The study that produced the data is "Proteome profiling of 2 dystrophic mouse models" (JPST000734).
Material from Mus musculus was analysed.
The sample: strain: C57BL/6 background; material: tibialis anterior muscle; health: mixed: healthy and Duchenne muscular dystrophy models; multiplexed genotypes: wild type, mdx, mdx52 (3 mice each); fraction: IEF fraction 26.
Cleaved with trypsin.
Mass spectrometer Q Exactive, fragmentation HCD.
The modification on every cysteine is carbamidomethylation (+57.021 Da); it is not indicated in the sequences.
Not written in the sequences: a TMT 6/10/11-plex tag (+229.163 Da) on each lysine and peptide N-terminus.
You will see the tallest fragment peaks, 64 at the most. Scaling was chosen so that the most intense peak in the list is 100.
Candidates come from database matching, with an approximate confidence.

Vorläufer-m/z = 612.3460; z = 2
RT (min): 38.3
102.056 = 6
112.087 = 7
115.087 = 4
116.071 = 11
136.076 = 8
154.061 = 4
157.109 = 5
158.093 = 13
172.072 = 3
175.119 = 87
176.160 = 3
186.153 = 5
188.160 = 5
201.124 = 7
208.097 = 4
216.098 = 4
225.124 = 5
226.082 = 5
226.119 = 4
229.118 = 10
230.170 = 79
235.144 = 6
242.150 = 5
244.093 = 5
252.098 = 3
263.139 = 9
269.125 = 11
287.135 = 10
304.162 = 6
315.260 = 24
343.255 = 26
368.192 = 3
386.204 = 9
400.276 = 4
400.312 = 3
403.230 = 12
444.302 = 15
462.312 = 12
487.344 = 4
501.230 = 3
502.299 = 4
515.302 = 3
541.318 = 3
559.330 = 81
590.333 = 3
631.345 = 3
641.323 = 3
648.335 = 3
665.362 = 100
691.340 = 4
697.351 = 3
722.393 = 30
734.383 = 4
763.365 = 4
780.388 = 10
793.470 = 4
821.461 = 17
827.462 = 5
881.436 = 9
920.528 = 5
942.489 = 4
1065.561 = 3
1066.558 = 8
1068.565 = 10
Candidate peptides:
#1 ITN(deam)YVVER 99%
PTMs: deamidation on N3
Formula: C52[13C]4H91N12[15N]O17
Precursor mass error: +1.1 ppm
Backbone bonds with an ion: 7 of 7
Source protein: Titin (Ttn, A2ASS6)
Taxon: Mus musculus
Stretches of unproven order: none
Assigned peaks:
| m/z | ion |
|---|---|
| 102.056 | imm(E) |
| 112.087 | imm(R-NH3) |
| 136.076 | imm(Y) |
| 157.109 | y1-H2O |
| 158.093 | y1-NH3 |
| 175.119 | y1 |
| 201.124 | int(VE-CO) |
| 229.118 | int(VE) |
| 230.170 | intact tag |
| 235.144 | int(YV-CO) |
| 263.139 | int(YV) |
| 287.135 | y2-NH3 |
| 304.162 | y2 |
| 315.260 | a1 |
| 343.255 | b1 |
| 386.204 | y3-NH3 |
| 403.230 | y3 |
| 444.302 | b2 |
| 502.299 | y4 |
| 541.318 | b3-H2O |
| 559.330 | b3 |
| 648.335 | y5-NH3 |
| 665.362 | y5 |
| 722.393 | b4 |
| 763.365 | y6-NH3 |
| 780.388 | y6 |
| 793.470 | a5 |
| 821.461 | b5 |
| 881.436 | y7 |
| 920.528 | b6 |